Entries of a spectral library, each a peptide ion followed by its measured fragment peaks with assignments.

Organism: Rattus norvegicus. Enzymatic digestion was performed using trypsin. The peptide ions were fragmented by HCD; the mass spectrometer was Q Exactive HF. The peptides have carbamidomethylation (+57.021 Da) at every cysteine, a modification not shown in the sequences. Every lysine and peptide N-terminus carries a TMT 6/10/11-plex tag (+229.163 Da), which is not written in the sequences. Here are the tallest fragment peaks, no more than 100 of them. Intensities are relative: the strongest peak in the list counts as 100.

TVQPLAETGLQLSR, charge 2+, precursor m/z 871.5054
101.071 <8.17> "imm. Q"
110.072 <11.39>
136.076 <7.37>
158.093 <4.68> "y1-NH3"
173.150 <6.15>
175.119 <29.96> "y1"
175.156 <6.00>
176.160 <7.28>
197.129 <4.18>
211.144 <5.27> "int(PL)"
230.171 <63.77> "tag ion"
248.182 <11.99>
287.192 <5.88>
288.203 <19.87>
301.206 <7.34>
303.224 <8.38> "a1"
304.293 <7.14>
331.219 <49.46> "b1"
343.258 <8.09>
349.724 <11.79>
376.275 <18.94>
386.265 <4.96>
402.292 <11.02> "a2"
412.277 <4.72> "b2-H2O"
414.294 <6.31>
430.288 <55.69> "b2"
447.312 <6.72>
448.745 <15.45>
473.327 <10.49>
496.253 <5.29>
505.293 <8.98>
530.352 <14.41> "a3"
540.807 <10.94>
552.213 <5.72>
554.817 <9.95>
557.344 <4.40>
558.345 <100.00> "b3"
590.840 <4.22>
591.343 <6.39>
601.392 <11.73>
604.837 <12.86>
662.372 <17.67>
673.399 <6.28> "y6"
698.442 <56.59>
702.403 <5.96>
717.361 <6.82>
740.492 <4.34> "a5"
743.427 <13.60>
758.426 <6.92>
760.458 <12.34>
768.487 <11.09> "b5"
774.451 <21.95> "y7"
788.422 <4.70>
807.472 <14.12>
808.465 <4.55>
830.930 <4.20>
838.446 <6.61>
838.952 <25.01>
840.432 <7.51>
843.493 <20.35>
844.474 <6.98>
849.495 <13.90>
850.472 <11.31>
852.464 <6.00>
854.453 <7.61>
856.492 <4.40>
861.963 <6.96>
862.499 <32.12> "precursor-H2O^2+"
862.996 <42.52> "precursor-NH3^2+"
865.438 <4.38>
896.474 <5.08>
903.489 <6.56> "y8"
908.584 <11.13>
961.486 <4.42>
968.566 <14.40> "b7"
974.531 <12.70> "y9"
975.556 <4.29>
1069.600 <6.73> "b8"
1080.606 <8.64>
1087.618 <5.43> "y10"
1094.650 <8.08>
1126.634 <4.57> "b9"
1167.594 <4.44>
1174.607 <8.48>
1184.665 <89.81> "y11"
1208.671 <8.67>
1239.728 <5.39> "b10"
1295.705 <8.46> "y12-NH3"
1312.730 <26.36> "y12"
1367.777 <4.24> "b11"
1411.788 <23.51> "y13"
1412.816 <13.60>
1453.707 <6.28>
1512.844 <11.19>
1567.868 <5.62> "b13"
1568.834 <4.17>
1583.859 <11.74>
1584.870 <27.10>
1585.879 <31.67>
1588.893 <9.18>
How sure: confident, 99%